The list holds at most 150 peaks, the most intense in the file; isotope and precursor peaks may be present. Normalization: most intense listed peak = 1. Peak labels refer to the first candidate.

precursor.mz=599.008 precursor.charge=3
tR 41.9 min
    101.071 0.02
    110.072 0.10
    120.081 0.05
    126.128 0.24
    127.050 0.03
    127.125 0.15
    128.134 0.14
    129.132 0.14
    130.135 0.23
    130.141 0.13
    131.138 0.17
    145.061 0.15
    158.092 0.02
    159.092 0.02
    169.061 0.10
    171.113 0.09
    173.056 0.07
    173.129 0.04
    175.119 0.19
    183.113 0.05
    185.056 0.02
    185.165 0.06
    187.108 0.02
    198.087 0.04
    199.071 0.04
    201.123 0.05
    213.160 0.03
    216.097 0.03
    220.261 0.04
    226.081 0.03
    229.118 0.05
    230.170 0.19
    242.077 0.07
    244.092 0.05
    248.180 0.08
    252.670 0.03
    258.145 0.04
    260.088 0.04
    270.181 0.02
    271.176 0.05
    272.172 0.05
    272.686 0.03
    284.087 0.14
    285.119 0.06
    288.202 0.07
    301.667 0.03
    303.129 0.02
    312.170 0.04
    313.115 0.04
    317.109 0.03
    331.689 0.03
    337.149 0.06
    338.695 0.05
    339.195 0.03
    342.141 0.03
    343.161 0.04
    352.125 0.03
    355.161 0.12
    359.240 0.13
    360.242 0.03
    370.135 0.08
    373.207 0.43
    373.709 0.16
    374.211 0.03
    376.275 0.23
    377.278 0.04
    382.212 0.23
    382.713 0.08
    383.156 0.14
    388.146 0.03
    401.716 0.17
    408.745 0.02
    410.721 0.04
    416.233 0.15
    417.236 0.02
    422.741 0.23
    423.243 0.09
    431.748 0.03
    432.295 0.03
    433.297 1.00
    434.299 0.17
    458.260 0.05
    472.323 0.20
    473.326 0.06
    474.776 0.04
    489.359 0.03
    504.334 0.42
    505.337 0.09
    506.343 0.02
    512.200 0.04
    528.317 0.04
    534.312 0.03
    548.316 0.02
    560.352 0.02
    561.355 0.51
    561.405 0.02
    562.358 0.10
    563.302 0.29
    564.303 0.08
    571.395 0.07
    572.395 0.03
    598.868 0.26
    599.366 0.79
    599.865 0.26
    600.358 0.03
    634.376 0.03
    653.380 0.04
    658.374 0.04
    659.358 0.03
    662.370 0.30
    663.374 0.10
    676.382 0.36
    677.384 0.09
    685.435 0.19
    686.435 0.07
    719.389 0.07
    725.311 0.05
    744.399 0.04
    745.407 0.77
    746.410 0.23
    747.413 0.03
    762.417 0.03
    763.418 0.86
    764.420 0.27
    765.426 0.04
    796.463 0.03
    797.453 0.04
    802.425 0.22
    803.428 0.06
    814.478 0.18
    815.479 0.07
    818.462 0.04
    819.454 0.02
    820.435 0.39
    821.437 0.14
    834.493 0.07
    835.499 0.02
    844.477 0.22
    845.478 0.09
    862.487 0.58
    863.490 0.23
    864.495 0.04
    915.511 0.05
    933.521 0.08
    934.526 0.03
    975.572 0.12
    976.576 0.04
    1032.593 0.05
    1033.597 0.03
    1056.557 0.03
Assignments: -
Suggested sequence: not identified
Neutral mass: 1794.002 Da

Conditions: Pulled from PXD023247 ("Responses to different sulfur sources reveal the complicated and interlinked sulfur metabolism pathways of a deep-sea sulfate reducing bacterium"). This one is from Oceanidesulfovibrio marinus. The sample: run type: fraction series; strain: CS1; material: cells. Proteolysis: trypsin. Fragment spectra were generated by HCD and measured on Q Exactive Plus.